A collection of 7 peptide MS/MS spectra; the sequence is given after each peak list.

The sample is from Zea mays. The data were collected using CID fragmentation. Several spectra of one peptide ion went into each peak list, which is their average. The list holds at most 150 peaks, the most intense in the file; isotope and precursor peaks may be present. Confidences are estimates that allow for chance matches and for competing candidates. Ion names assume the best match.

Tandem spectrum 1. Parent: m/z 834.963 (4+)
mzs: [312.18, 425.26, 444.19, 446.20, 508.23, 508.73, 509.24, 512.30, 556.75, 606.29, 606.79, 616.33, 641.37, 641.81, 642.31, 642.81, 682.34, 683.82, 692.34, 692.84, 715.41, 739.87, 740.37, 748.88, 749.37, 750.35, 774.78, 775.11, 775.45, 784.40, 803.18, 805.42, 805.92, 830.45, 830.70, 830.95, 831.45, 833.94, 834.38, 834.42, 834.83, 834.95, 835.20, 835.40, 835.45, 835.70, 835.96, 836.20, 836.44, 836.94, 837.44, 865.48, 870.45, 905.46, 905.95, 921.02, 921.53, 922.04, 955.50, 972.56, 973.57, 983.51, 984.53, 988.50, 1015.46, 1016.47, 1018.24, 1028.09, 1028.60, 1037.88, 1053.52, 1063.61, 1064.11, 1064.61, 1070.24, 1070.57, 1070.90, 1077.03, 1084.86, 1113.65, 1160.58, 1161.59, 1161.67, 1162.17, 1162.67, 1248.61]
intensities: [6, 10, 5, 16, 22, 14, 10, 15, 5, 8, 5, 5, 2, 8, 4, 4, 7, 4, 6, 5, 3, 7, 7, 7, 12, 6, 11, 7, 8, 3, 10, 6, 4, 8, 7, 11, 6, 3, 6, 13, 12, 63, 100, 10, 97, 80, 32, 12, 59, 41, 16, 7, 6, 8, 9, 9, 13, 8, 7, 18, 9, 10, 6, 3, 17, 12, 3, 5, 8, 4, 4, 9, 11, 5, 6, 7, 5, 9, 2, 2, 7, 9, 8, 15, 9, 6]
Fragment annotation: 972.56 y10; 921.02 y18²⁺; 1028.09 y20²⁺ +TL; 1063.61 y21²⁺ +A; 1161.67 y23²⁺ +PV; 774.78 y23³⁺; 1037.88 y29³⁺; 1070.24 y30³⁺ +P; 749.37 b6; 1015.46 b8 +HE; 508.23 b8²⁺; 556.75 b9²⁺ +P; 606.29 b10²⁺ +V; 641.81 b11²⁺ +A; 692.34 b12²⁺ +T; 748.88 b13²⁺ +L; 805.42 b14²⁺ +L; 905.46 b16²⁺ +EA; 683.82 b12-NH3²⁺; 739.87 b13-H2O²⁺; 740.37 b13-NH3²⁺; 1053.52 b19-H2O²⁺; 830.45 p-H2O⁴⁺; 830.70 p-NH3⁴⁺; 834.95 p⁴⁺; 508.73 b8²⁺+i; 509.24 b8²⁺+2i; 606.79 b10²⁺+i; 642.31 b11²⁺+i; 642.81 b11²⁺+2i; 692.84 b12²⁺+i; 775.11 y23³⁺+i; 775.45 y23³⁺+2i; 805.92 b14²⁺+i; 830.95 p-NH3⁴⁺+i; 835.20 p⁴⁺+i; 835.45 p⁴⁺+2i; 835.70 p⁴⁺+3i; 905.95 b16²⁺+i; 921.53 y18²⁺+i; 922.04 y18²⁺+2i; 973.57 y10+i; 1016.47 b8+i; 1028.60 y20²⁺+i; 1064.11 y21²⁺+i; 1064.61 y21²⁺+2i; 1070.57 y30³⁺+i; 1070.90 y30³⁺+2i; 1162.17 y23²⁺+i; 1162.67 y23²⁺+2i
Top candidate: KPWAHEHEPVATLLEAVQSLKPTVLIGTSGK
How sure: 90%
PTMs: none; Chemical formula: C152H246N40O44; Theoretical neutral mass: 3335.8242 Da; Explained intensity: 66%; Cleavages seen: 12 of 30; Order not fixed by the main ion series: W3-E6, H7-E8, E15-A16, V17-K21, P22-K31

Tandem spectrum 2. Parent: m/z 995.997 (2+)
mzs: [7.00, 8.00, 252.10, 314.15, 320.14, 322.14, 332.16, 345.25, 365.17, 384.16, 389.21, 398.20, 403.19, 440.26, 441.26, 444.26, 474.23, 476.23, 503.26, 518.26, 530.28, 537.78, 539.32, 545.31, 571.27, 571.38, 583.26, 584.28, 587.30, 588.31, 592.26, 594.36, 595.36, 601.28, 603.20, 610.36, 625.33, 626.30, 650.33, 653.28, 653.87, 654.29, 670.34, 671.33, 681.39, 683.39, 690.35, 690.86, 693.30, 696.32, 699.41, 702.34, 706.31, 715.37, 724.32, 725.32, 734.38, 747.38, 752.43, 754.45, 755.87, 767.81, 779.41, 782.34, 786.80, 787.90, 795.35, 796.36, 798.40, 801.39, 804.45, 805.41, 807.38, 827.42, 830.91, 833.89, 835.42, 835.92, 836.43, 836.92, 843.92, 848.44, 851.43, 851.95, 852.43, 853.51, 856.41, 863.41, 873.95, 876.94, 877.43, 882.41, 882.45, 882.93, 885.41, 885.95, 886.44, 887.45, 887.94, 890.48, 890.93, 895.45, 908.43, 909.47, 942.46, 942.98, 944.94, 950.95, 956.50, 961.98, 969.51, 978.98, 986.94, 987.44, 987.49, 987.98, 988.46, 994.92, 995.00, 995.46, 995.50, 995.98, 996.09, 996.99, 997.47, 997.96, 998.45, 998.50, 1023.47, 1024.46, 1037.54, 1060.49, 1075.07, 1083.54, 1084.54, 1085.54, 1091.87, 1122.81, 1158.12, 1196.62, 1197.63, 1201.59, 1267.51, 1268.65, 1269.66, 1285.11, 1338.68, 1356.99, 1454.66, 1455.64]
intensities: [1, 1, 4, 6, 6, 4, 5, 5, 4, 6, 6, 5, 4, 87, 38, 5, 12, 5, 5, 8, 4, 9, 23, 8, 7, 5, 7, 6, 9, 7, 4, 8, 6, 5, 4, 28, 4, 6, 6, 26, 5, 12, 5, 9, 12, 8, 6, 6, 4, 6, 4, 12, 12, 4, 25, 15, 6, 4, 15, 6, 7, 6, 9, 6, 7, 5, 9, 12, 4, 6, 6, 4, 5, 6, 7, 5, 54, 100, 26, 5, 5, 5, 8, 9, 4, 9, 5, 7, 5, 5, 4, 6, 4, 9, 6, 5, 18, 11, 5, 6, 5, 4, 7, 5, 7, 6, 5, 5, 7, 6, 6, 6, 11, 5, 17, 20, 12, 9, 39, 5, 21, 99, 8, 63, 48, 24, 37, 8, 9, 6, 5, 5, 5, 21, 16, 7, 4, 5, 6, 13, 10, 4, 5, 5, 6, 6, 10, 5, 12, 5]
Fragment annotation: 440.26 y4; 539.32 y5 +V; 610.36 y6 +A; 681.39 y7 +A; 752.43 y8 +A; 1083.54 y11 +DDT; 1196.62 y12 +L; 1338.68 y14 +AA; 835.42 y17²⁺ +PSF; 885.95 y18²⁺ +T; 322.14 b3 +GYT; 653.28 b6 +PSF; 724.32 b7 +A; 795.35 b8 +A; 908.43 b9 +L; 1023.47 b10 +D; 625.33 y13-H2O²⁺; 734.38 y15-H2O²⁺; 876.94 y18-H2O²⁺; 877.43 y18-NH3²⁺; 706.31 b7-H2O; 995.46 a10; 987.49 p-NH3²⁺; 995.98 p²⁺; 314.15 internal PSF-H2O; 332.16 internal PSF; 403.19 internal PSFA; 474.23 internal PSFAA; 441.26 y4+i; 654.29 b6+i; 725.32 b7+i; 835.92 y17²⁺+i; 836.43 y17²⁺+2i; 836.92 y17²⁺+3i; 987.98 p-NH3²⁺+i; 1084.54 y11+i; 1085.54 y11+2i; 1197.63 y12+i
Top candidate: GYTPSFAALDDTAAAVPAPR
How sure: 99%
PTMs: none; Chemical formula: C89H135N23O29; Theoretical neutral mass: 1989.9796 Da; Explained intensity: 47%; Cleavages seen: 12 of 19; Order not fixed by the main ion series: G1-Y2, P4-F6, D11-T12, P17-R20

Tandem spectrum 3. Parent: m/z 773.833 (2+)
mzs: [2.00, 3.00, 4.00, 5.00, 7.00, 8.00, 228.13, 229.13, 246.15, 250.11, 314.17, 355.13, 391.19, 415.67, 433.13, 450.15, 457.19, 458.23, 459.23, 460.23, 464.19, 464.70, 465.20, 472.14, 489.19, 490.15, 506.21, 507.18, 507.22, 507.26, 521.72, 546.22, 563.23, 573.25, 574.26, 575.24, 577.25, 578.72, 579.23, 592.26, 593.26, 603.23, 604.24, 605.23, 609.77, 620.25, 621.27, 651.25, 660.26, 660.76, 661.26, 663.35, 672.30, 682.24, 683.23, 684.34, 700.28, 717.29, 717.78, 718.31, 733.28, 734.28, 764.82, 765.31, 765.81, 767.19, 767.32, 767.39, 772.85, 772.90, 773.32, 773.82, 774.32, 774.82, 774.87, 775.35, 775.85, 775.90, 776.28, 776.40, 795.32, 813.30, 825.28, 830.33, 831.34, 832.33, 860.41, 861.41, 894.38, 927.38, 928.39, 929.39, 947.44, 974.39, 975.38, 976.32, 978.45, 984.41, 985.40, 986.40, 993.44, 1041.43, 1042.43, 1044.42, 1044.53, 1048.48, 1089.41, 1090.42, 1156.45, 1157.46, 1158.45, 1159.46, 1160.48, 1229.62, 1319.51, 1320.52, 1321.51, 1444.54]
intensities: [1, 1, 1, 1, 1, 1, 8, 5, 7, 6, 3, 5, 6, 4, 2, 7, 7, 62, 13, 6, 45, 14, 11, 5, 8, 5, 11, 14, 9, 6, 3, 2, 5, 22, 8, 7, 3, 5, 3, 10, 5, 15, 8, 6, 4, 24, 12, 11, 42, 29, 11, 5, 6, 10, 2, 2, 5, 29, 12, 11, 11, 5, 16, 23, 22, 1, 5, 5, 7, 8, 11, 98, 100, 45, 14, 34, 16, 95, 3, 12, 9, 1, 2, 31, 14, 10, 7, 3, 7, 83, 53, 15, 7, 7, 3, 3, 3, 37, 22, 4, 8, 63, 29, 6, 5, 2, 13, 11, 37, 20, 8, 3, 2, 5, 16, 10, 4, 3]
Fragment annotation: 246.15 y2 +AR; 458.23 y4 +PD; 573.25 y5 +D; 733.28 y6 +C[+57.0215]; 830.33 y7 +P; 415.67 y7²⁺; 927.38 y8 +P; 464.19 y8²⁺; 984.41 y9 +G; 1041.43 y10 +G; 1156.45 y11 +D; 578.72 y11²⁺; 1319.51 y12 +Y; 660.26 y12²⁺; 717.29 y13²⁺ +N; 228.13 b2 +IN; 391.19 b3 +Y; 506.21 b4 +D; 563.23 b5 +G; 620.25 b6 +G; 974.39 b9 +PPC[+57.0215]; 1089.41 b10 +D; 229.13 y2-NH3; 813.30 y7-NH3; 651.25 y12-H2O²⁺; 489.19 b4-NH3; 603.23 b6-NH3; 700.28 b7-NH3; 592.26 a6; 764.82 p-H2O²⁺; 765.31 p-NH3²⁺; 773.82 p²⁺; 355.13 internal PPC[+57.0215]; 450.15 internal NYDG; 682.24 internal PPC[+57.0215]DPD; 459.23 y4+i; 460.23 y4+2i; 464.70 y8²⁺+i; 465.20 y8²⁺+2i; 574.26 y5+i; 579.23 y11²⁺+i; 593.26 a6+i; 604.24 b6-NH3+i; 605.23 b6-NH3+2i; 621.27 b6+i; 660.76 y12²⁺+i; 661.26 y12²⁺+2i; 683.23 internal PPC[+57.0215]DPD+i; 717.78 y13²⁺+i; 734.28 y6+i; 765.81 p-NH3²⁺+i; 774.32 p²⁺+i; 774.82 p²⁺+2i; 831.34 y7+i; 832.33 y7+2i; 928.39 y8+i; 929.39 y8+2i; 985.40 y9+i; 986.40 y9+2i; 1042.43 y10+i; 1090.42 b10+i; 1157.46 y11+i; 1158.45 y11+2i; 1159.46 y11+3i; 1320.52 y12+i; 1321.51 y12+2i
Top candidate: INYDGGPPC[+57.0215]DPDAR
How sure: 99%
PTMs: carbamidomethylation on C9; Chemical formula: C64H95N19O24S; Theoretical neutral mass: 1545.6518 Da; Explained intensity: 77%; Cleavages seen: 11 of 13; Order not fixed by the main ion series: P11-D12, A13-R14

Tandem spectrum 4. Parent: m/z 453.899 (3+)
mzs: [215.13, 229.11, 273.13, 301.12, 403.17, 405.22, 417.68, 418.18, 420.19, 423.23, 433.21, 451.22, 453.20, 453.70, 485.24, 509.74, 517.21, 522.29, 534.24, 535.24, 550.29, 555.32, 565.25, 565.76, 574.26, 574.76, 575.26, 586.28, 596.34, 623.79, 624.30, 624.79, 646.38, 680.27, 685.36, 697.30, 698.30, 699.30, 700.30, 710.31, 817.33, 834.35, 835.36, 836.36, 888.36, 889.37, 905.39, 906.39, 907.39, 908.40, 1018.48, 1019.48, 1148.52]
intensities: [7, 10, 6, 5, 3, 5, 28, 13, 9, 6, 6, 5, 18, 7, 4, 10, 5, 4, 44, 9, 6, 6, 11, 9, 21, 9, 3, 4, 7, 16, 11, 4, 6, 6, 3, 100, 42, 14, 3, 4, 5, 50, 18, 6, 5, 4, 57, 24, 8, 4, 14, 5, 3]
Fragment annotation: 420.19 y3 +MNR; 534.24 y4 +N; 697.30 y5 +Y; 834.35 y6 +H; 417.68 y6²⁺; 905.39 y7 +A; 1018.48 y8 +I; 509.74 y8²⁺; 574.26 y9²⁺ +E; 623.79 y10²⁺ +V; 403.17 y3-NH3; 517.21 y4-NH3; 680.27 y5-NH3; 817.33 y6-NH3; 888.36 y7-NH3; 565.25 y9-H2O²⁺; 229.11 internal VE; 273.13 internal HY-CO; 301.12 internal HY; 451.22 internal EIAH; 485.24 internal IAHY; 418.18 y6²⁺+i; 535.24 y4+i; 565.76 y9-H2O²⁺+i; 574.76 y9²⁺+i; 575.26 y9²⁺+2i; 624.30 y10²⁺+i; 624.79 y10²⁺+2i; 698.30 y5+i; 699.30 y5+2i; 700.30 y5+3i; 835.36 y6+i; 836.36 y6+2i; 889.37 y7-NH3+i; 906.39 y7+i; 907.39 y7+2i; 908.40 y7+3i; 1019.48 y8+i
Top candidate: IVEIAHYNMNR
How sure: 99%
PTMs: none; Chemical formula: C59H94N18O17S; Theoretical neutral mass: 1358.6765 Da; Explained intensity: 87%; Cleavages seen: 8 of 10; Order not fixed by the main ion series: M9-R11

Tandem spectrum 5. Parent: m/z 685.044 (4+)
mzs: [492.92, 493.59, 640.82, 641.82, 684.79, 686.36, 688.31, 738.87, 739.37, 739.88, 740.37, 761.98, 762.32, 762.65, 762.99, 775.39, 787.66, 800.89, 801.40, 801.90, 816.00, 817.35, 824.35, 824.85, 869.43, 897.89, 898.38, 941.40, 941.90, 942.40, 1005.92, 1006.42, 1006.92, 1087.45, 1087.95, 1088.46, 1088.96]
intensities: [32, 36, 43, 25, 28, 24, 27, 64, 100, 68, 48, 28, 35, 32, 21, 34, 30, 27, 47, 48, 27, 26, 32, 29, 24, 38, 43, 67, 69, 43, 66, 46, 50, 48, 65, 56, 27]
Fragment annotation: 688.31 y6; 817.35 y7 +E; 824.35 y14²⁺; 897.89 y15²⁺ +F; 941.40 y16²⁺ +S; 1005.92 y17²⁺ +E; 1087.45 y18²⁺ +Y; 816.00 y21³⁺ +SGQ; 824.85 y14²⁺+i; 898.38 y15²⁺+i; 941.90 y16²⁺+i; 942.40 y16²⁺+2i; 1006.42 y17²⁺+i; 1006.92 y17²⁺+2i; 1087.95 y18²⁺+i; 1088.46 y18²⁺+2i; 1088.96 y18²⁺+3i
Top candidate: GYASGQYESFSDRPDYPEFHDGGR
How sure: 90%
PTMs: none; Chemical formula: C120H161N33O42; Theoretical neutral mass: 2736.1477 Da; Explained intensity: 49%; Cleavages seen: 8 of 23; Order not fixed by the main ion series: G1-A3, S4-Q6, S11-P17, F19-R24

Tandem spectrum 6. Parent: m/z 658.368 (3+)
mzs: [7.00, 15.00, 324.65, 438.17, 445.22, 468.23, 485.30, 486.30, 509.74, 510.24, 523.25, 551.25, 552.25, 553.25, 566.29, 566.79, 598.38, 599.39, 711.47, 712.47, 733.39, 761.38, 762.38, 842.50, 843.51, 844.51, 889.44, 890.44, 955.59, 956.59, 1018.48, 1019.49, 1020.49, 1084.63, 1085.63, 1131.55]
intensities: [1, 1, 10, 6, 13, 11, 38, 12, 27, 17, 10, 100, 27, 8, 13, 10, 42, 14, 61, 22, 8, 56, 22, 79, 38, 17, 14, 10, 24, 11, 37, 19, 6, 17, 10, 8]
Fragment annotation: 485.30 y5; 598.38 y6 +L; 711.47 y7 +I; 842.50 y8 +M; 955.59 y9 +I; 1084.63 y10 +E; 438.17 b5; 551.25 b6 +L; 324.65 b7²⁺ +P; 761.38 b8 +I; 889.44 b9 +Q; 445.22 b9²⁺; 1018.48 b10 +E; 509.74 b10²⁺; 1131.55 b11 +I; 566.29 b11²⁺; 523.25 a6; 733.39 a8; 468.23 internal PIQE; 486.30 y5+i; 510.24 b10²⁺+i; 552.25 b6+i; 553.25 b6+2i; 566.79 b11²⁺+i; 599.39 y6+i; 712.47 y7+i; 762.38 b8+i; 843.51 y8+i; 844.51 y8+2i; 890.44 b9+i; 956.59 y9+i; 1019.49 b10+i; 1020.49 b10+2i; 1085.63 y10+i
Top candidate: HAGN[+0.9840]GLPIQEIMILPIGAK
How sure: 99%
PTMs: deamidation on N4; Chemical formula: C89H149N23O25S; Theoretical neutral mass: 1972.0816 Da; Explained intensity: 100%; Cleavages seen: 10 of 18; Order not fixed by the main ion series: H1-G5, P15-K19

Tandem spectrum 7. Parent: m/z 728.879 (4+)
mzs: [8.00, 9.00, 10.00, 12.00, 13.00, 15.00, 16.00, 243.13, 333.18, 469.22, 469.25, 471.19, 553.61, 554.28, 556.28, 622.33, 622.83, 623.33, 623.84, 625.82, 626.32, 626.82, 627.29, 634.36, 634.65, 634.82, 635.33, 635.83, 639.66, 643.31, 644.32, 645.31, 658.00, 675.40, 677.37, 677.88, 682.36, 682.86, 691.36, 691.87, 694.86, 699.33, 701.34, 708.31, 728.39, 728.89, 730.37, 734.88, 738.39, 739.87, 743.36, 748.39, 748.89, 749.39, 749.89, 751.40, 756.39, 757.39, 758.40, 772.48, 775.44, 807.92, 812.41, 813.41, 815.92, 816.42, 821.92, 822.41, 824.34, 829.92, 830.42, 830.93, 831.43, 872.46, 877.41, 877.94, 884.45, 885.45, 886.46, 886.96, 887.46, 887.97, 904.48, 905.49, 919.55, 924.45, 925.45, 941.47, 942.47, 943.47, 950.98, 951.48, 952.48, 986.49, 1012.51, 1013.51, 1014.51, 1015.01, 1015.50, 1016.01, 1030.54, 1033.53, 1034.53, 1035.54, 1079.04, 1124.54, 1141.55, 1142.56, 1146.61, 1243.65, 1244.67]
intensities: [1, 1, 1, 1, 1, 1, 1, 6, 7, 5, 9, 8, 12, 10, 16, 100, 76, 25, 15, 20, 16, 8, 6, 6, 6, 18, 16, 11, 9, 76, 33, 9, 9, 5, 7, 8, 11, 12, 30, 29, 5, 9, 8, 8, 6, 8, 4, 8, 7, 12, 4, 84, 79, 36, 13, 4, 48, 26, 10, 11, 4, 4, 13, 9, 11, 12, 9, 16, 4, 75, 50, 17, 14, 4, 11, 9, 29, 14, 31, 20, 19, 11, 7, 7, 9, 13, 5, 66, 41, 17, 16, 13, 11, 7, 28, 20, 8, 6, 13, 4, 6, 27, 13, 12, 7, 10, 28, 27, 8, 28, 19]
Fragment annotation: 469.25 y3 +FFR; 556.28 y4 +S; 643.31 y5 +S; 756.39 y6 +L; 884.45 y7 +Q; 941.47 y8 +G; 1012.51 y9 +A; 1141.55 y10 +E; 634.82 b11²⁺; 691.36 b12²⁺ +I; 748.39 b13²⁺ +N; 829.92 b14²⁺ +Y; 553.61 b14³⁺; 886.46 b15²⁺ +L; 950.98 b16²⁺ +E; 986.49 b17²⁺ +A; 658.00 b17³⁺; 1079.04 b19²⁺ +GQ; 924.45 y8-NH3; 625.82 b11-H2O²⁺; 682.36 b12-H2O²⁺; 739.87 b13-NH3²⁺; 877.94 b15-NH3²⁺; 243.13 internal LE; 626.32 b11-H2O²⁺+i; 626.82 b11-H2O²⁺+2i; 635.33 b11²⁺+i; 635.83 b11²⁺+2i; 644.32 y5+i; 645.31 y5+2i; 682.86 b12-H2O²⁺+i; 691.87 b12²⁺+i; 748.89 b13²⁺+i; 749.39 b13²⁺+2i; 749.89 b13²⁺+3i; 757.39 y6+i; 758.40 y6+2i; 830.42 b14²⁺+i; 830.93 b14²⁺+2i; 831.43 b14²⁺+3i; 885.45 y7+i; 886.96 b15²⁺+i; 887.46 b15²⁺+2i; 887.97 b15²⁺+3i; 925.45 y8-NH3+i; 942.47 y8+i; 943.47 y8+2i; 951.48 b16²⁺+i; 1013.51 y9+i; 1014.51 y9+2i; 1142.56 y10+i
Top candidate: KDFPRPPLESTINYLEAGQLSSFFR
How sure: 99%
PTMs: none; Chemical formula: C134H202N34O39; Theoretical neutral mass: 2911.4868 Da; Explained intensity: 65%; Cleavages seen: 12 of 24; Protein: 15-cis-phytoene desaturase, chloroplastic/chromoplastic (PDS1, P49086); Residues: 64-88; Order not fixed by the main ion series: K1-T11, F23-R25